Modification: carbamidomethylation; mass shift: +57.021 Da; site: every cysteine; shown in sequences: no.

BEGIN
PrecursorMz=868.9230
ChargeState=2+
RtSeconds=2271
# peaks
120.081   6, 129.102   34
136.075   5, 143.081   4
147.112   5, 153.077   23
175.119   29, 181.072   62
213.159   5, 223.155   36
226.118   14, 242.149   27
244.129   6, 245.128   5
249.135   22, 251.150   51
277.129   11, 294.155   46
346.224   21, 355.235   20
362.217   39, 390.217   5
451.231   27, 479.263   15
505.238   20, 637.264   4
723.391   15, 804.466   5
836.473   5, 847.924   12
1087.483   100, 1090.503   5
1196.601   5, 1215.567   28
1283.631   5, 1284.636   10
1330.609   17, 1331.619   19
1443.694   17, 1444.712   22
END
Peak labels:
F immonium 120.081
Y immonium 136.075
a1 153.077
y1 175.119
b1 181.072
internal-DK 244.129
internal-PF 245.128
b2 294.155
y3 451.231
internal-PFYND 637.264
y8 1087.483
y9 1215.567
y10 1330.609
y10 13C 1331.619
y11 1443.694
Putative peptide: [Carbamyl]-HLLDKPFYNDFER
Posterior probability: 99%
Mass error: -0.2 ppm | Share of listed intensity explained: 49% | Bonds covered: 7 of 12 | Protein's organism: Homo sapiens | Neutral mass: 1735.831 Da | Order not fixed by the main ion series: P6-D10, F11-E12

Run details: This sample is of Homo sapiens origin. Protease: trypsin. Fragmented by HCD.